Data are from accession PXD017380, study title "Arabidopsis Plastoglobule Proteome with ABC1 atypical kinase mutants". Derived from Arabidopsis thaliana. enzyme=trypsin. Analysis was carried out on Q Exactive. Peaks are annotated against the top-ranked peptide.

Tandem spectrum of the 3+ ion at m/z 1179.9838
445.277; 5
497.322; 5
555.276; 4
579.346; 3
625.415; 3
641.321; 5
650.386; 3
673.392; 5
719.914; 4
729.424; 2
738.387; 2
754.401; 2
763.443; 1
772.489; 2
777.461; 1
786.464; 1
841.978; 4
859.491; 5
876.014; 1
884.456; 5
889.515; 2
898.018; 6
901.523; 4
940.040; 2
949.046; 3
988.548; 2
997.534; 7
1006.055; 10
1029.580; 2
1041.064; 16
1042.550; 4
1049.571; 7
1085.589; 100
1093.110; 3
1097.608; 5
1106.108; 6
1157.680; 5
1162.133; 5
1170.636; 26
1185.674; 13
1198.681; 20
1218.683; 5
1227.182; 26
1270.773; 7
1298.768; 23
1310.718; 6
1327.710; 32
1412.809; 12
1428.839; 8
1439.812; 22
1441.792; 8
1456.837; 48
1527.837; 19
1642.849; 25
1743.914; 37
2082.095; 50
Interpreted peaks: y4 = 445.28, y6 +EV = 673.39, y8 +SV = 859.49, y9 +E = 988.55, y10 +P = 1085.59, y11 +I = 1198.68, y12 +E = 1327.71, y14 +SI = 1527.84, y15 +D = 1642.85, y16 +T = 1743.91, y19 +PQL = 2082.10, b4 = 497.32, b5 +K = 625.42, b6 +F = 772.49, b7 +E = 901.52, b8 +Q = 1029.58, b10 +GV = 1185.67, b11 +I = 1298.77, b13 +GT = 1456.84, b16^2 +PQL = 898.02, b18^2 +TD = 1006.06, b19^2 +S = 1049.57, b20^2 +I = 1106.11, b21^2 +E = 1170.64, b22^2 +I = 1227.18, b13-NH3 = 1439.81, b13-H2O^2 = 719.91, b16-NH3^2 = 889.52, b17-NH3^2 = 940.04, b18-NH3^2 = 997.53, b19-NH3^2 = 1041.06, b20-NH3^2 = 1097.61, b21-NH3^2 = 1162.13, b22-NH3^2 = 1218.68, a10 = 1157.68, a11 = 1270.77, a13 = 1428.84, internal PQLTD = 555.28, internal PESVEV = 641.32
Assignment: RVQIKFEQGVIGTPQLTDSIEIPESVEVLGQK (99%)
Calculated monoisotopic mass: 3536.9090 Da
Intensity explained: 90%
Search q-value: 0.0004
Neutral mass: 3536.930 Da
Residues the ladder does not order: R1-I4, G9-V10, G12-T13, P14-L16, S25-V26, E27-V28, L29-K32